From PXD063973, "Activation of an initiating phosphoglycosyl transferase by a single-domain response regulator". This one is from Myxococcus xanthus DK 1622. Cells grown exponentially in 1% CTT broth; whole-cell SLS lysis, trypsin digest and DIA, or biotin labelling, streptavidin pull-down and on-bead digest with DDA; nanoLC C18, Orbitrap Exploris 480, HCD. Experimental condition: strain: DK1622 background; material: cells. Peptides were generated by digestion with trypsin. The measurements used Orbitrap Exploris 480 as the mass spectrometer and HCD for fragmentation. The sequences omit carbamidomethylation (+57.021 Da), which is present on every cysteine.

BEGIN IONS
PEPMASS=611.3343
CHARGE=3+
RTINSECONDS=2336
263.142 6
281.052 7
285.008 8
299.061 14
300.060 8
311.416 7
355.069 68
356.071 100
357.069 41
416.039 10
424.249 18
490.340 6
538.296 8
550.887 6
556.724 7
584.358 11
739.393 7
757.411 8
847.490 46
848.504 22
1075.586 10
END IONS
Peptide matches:
#1 LLSLSNEPMPLLETFK (prob. 60%)
#2 anything else (prob. 40%)
Observed mass: 1830.981 Da
Peak identities: 847.490 [y7], 424.249 [y7²⁺], 1075.586 [y9], 538.296 [y9²⁺], 757.411 [b7], 739.393 [b7-H2O]